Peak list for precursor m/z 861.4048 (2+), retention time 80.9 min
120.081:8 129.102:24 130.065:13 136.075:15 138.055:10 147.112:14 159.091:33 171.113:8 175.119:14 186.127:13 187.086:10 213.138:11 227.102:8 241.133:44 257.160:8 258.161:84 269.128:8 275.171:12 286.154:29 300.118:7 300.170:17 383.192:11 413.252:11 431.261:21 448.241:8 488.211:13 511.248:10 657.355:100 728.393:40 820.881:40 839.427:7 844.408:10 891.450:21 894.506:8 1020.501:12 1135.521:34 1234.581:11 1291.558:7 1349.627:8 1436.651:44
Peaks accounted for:
| m/z | ion |
|---|---|
| 129.10 | y1-18 |
| 136.08 | Imm-Y |
| 147.11 | y1 |
| 159.09 | Imm-W |
| 227.10 | PE internal |
| 257.16 | y2-18 |
| 258.16 | a2 |
| 275.17 | y2 |
| 286.15 | b2 |
| 383.19 | PEGV internal |
| 413.25 | y4-18 |
| 431.26 | y4 |
| 488.21 | b4 |
| 511.25 | PEGVQ internal |
| 657.36 | y6 |
| 728.39 | y7 |
| 891.45 | y8 |
| 1020.50 | y9 |
| 1135.52 | y10 |
| 1234.58 | y11 |
| 1291.56 | b11 |
| 1349.63 | y12 |
| 1436.65 | y13 |
Rank 1: WVSDVDEYAPEGVQK - 0.99
Modifications: none
Molecular formula: C77H112N18O27
Error: +0.4 ppm
Bonds covered: 11 of 14
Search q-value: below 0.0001
Protein: Ras-related protein Rab-15 (Rab15, Q8K386)
Precursor neutral mass: 1720.795 Da
Order not fixed by the main ion series: W1-V2, P10-E11, G12-V13

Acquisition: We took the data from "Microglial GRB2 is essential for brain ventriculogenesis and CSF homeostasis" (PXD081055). Sample organism: Mus musculus. Digestion: trypsin. Instrument: Q Exactive Plus; fragmentation: HCD.